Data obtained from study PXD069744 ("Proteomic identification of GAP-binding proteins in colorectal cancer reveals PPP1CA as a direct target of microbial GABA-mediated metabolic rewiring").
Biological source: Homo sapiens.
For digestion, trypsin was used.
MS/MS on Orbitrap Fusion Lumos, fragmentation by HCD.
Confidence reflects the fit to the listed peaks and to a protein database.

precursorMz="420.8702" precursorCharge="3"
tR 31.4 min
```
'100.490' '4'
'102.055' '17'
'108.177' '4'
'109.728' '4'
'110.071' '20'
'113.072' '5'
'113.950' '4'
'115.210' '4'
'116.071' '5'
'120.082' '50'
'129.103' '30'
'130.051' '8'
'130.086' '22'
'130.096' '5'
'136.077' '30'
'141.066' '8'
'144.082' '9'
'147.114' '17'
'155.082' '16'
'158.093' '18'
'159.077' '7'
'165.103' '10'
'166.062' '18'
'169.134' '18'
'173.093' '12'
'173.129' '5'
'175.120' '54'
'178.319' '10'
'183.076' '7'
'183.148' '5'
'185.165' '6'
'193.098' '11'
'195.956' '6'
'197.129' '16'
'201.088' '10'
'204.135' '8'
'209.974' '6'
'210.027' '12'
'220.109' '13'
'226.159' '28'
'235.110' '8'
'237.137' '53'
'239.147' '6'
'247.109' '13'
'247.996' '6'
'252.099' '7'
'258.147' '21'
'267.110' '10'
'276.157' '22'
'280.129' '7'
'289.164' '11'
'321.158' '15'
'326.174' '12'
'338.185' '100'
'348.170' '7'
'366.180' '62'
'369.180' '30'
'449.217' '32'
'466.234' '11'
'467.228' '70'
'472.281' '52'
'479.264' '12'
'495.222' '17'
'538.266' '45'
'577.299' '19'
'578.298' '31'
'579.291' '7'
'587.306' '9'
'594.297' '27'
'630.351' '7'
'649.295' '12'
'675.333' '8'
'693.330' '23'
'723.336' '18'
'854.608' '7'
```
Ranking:
1) VHELDEAEYR | 0.99
Modifications: none | Monoisotopic mass: 1259.5782 Da | Precursor error: +8.3 ppm | Matched intensity: 48% | Backbone bonds with an ion: 8 of 9 | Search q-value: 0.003 | Termini: one end was not made by the enzyme | Residues the ladder does not order: V1-H2
Peak labels:
* 102.06 = immonium E
* 110.07 = immonium H
* 136.08 = immonium Y
* 158.09 = y1-17
* 173.09 = internal-EA-28
* 175.12 = y1
* 183.08 = internal-EA-18
* 201.09 = internal-EA
* 237.14 = b2
* 267.11 = internal-HE
* 321.16 = y2-17
* 338.19 = y2
* 348.17 = b3-18
* 366.18 = b3
* 449.22 = y3-18
* 467.23 = y3
* 479.26 = b4
* 495.22 = internal-HELD
* 538.27 = y4
* 594.30 = b5
* 649.30 = y5-18
* 723.34 = b6